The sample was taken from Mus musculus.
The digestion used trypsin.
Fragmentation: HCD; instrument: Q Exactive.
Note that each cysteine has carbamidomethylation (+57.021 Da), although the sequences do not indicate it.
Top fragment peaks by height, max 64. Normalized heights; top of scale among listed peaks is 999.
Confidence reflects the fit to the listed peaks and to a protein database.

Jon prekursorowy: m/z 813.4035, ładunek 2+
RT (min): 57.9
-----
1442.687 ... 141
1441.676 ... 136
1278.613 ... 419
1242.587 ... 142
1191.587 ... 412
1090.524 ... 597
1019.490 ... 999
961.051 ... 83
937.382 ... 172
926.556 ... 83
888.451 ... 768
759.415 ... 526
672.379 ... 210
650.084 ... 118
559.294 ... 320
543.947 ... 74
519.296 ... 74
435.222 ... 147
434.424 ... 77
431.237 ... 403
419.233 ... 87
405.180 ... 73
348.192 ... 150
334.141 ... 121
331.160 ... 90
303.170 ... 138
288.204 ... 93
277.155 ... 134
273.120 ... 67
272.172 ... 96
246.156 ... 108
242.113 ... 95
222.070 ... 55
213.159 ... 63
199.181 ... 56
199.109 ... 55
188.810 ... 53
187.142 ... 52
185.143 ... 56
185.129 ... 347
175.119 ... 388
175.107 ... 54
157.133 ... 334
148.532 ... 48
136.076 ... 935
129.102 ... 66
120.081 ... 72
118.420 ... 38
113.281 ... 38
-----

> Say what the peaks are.
1019.49,y10
136.08,immonium Y
888.45,y9
1090.52,y11
759.42,y8
1278.61,y13
1191.59,y12
431.24,y5
175.12,y1
185.13,b2
157.13,a2
559.29,y6
672.38,y7
348.19,b3
435.22,b4
1442.69,y14 13C
1441.68,y14
277.16,internal LY
246.16,y2

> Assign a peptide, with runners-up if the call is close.
#1 ALYSTAMESIQGGAAR (99%)

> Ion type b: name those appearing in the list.
b2, b3 and b4.

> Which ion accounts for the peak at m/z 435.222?
The ion b4 gives the peak at m/z 435.222; it corresponds to the first 4 residues (ALYS), charge 1+.

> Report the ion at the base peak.
The ion observed at m/z 1019.490 is y10. It represents the last 10 residues (MESIQGGAAR), charge 1+.